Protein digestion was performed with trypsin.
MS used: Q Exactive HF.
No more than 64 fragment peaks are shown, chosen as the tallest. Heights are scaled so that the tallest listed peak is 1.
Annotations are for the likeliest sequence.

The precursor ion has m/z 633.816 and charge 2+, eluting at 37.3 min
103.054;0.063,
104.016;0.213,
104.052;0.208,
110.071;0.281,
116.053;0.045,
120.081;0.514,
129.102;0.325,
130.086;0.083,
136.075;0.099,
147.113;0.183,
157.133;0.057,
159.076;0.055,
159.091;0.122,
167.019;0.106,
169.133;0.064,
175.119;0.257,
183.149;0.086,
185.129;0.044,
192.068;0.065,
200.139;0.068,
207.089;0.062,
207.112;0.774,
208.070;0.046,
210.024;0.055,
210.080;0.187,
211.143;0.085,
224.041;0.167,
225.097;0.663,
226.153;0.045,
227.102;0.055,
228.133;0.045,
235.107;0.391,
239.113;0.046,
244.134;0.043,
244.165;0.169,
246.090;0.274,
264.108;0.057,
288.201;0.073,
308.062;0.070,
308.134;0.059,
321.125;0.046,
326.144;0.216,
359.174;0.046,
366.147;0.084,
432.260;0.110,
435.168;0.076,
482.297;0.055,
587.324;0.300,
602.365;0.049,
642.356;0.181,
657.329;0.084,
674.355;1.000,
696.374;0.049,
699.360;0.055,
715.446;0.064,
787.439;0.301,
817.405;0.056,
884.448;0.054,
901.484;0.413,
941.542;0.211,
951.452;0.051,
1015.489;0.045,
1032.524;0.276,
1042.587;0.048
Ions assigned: 175.12 (y(1) +R), 288.20 (y(2) +I), 587.32 (y(5) +GNQ), 674.36 (y(6) +S), 787.44 (y(7) +I), 901.48 (y(8) +N), 1032.52 (y(9) +M), 235.11 (b(2) +SF), 366.15 (b(3) +M), 657.33 (y(6)-NH3), 884.45 (y(8)-NH3), 1015.49 (y(9)-NH3), 207.11 (a(2)), 200.14 (internal NI-CO), 228.13 (internal NI), 246.09 (internal MN), 359.17 (internal MNI), 104.05 (immonium M), 120.08 (immonium F)
Candidates:
#1 SFMNISGNQIR: 99%
Mods: none | Elemental formula: C53H87N17O17S | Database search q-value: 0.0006 | Neutral mass: 1265.617 Da
Further peaks fit a co-eluting peptide: SHTPELGIWVK, 2+, precursor 633.85. Ions: 147.11 (y(1)), 225.10 (b(2)), 326.14 (b(3)), 432.26 (y(3)), 602.37 (y(5)), 715.45 (y(6)), 941.54 (y(8)), 1042.59 (y(9))